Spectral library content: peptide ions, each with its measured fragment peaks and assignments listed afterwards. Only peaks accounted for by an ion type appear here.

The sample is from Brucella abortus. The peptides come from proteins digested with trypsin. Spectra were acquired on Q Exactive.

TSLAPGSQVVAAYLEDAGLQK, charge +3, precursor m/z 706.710
136.0760 ... 98 <imm. Y>
161.0923 ... 17 <a2>
189.0874 ... 25 <b2>
249.1603 ... 17 <int YL-CO>
258.1459 ... 10 <y2-NH3>
275.1715 ... 18 <y2>
277.1544 ... 6 <int YL>
284.1610 ... 75 <b3-H2O>
302.1716 ... 41 <b3>
355.1974 ... 7 <b4-H2O>
357.1765 ... 6 <int DAGL>
358.1605 ... 6 <int LED>
370.1706 ... 45 <int PGSQ>
373.2092 ... 37 <b4>
388.2565 ... 9 <y3>
445.2778 ... 36 <y4>
469.2432 ... 40 <int PGSQV>
516.3160 ... 54 <y5>
568.3092 ... 47 <int PGSQVV>
631.3444 ... 50 <y6>
639.3414 ... 33 <y12++>
742.3775 ... 51 <b8>
760.3852 ... 100 <y7>
823.4330 ... 9 <b9-H2O>
841.4399 ... 47 <b9>
873.4677 ... 94 <y8>
940.5153 ... 7 <b10>
1036.5316 ... 66 <y9>
1064.5729 ... 7 <b12-H2O>
1082.5797 ... 9 <b12>
1107.5693 ... 51 <y10>
1178.6039 ... 60 <y11>
1277.6768 ... 31 <y12>
1376.7498 ... 7 <y13>
Match probability: 99%

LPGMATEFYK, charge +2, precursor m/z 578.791
120.0813 ... 34 <imm. F>
129.1030 ... 82 <y1-H2O>
136.0761 ... 26 <imm. Y>
147.1132 ... 21 <y1>
183.1495 ... 25 <a2>
211.1460 ... 7 <b2>
286.1226 ... 14 <int PGM>
310.1762 ... 30 <y2>
457.2457 ... 11 <y3>
522.2487 ... 90 <y9++>
687.3356 ... 26 <y5>
758.3734 ... 42 <y6>
889.4223 ... 13 <y7>
946.4357 ... 100 <y8>
1043.4822 ... 31 <y9>
Match probability: 99%

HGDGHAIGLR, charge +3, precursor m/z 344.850
143.1181 ... 20 <int IG-CO>
167.0935 ... 14 <a2>
171.1133 ... 13 <int IG>
175.1195 ... 100 <y1>
195.0880 ... 19 <b2>
242.1503 ... 3 <int AIG>
252.6018 ... 98 <b5++>
271.1782 ... 4 <y2-NH3>
292.1053 ... 16 <b3-H2O>
328.1997 ... 27 <y3-NH3>
333.7073 ... 8 <y6++>
339.1390 ... 23 <a4>
367.1368 ... 51 <b4>
441.2796 ... 6 <y4-NH3>
448.2421 ... 11 <y9++>
458.3095 ... 68 <y4>
476.2036 ... 11 <a5>
504.1953 ... 21 <b5>
529.3469 ... 85 <y5>
575.2328 ... 8 <b6>
Match probability: 99%